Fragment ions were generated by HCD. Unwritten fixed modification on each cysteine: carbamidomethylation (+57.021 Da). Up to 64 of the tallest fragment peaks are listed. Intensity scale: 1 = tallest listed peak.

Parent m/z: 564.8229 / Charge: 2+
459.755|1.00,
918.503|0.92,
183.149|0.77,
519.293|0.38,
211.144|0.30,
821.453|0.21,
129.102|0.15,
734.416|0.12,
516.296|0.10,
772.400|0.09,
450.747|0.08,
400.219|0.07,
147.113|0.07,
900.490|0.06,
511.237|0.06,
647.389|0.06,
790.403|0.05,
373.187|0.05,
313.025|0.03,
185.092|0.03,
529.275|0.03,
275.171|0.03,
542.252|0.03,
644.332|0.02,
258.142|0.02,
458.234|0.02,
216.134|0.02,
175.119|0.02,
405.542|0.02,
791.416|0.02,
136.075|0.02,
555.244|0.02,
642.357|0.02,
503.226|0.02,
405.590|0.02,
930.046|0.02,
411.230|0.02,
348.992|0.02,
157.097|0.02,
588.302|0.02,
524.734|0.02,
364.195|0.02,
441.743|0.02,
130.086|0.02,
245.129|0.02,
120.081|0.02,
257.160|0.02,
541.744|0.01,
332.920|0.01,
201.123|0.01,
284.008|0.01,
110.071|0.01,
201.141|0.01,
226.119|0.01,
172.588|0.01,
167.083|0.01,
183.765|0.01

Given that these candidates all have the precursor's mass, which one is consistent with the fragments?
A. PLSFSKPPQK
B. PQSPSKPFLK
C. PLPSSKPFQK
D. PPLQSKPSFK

C - PLPSSKPFQK. Matched b and y ion counts: 6 for A, 3 for B, 11 for C and 4 for D.

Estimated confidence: near certain
What each peak is: 459.76 [y(8) 2+]; 918.50 [y(8)]; 183.15 [a(2)]; 519.29 [y(4)]; 211.14 [b(2)]; 821.45 [y(7)]; 129.10 [y(1)-H2O]; 734.42 [y(6)]; 516.30 [y(9) 2+]; 450.75 [y(8)-H2O 2+]; 400.22 [PSSK internal]; 147.11 [y(1)]; 900.49 [y(8)-H2O]; 647.39 [y(5)]; 373.19 [PFQ internal]; 185.09 [PS internal]; 275.17 [y(2)]; 258.14 [y(2)-NH3]; 216.13 [SK internal]; 411.23 [y(7) 2+]; 157.10 [PS-CO internal]; 130.09 [y(1)-NH3]; 245.13 [PF internal]; 120.08 [imm(F)]; 257.16 [y(2)-H2O]; 167.08 [PS-H2O internal]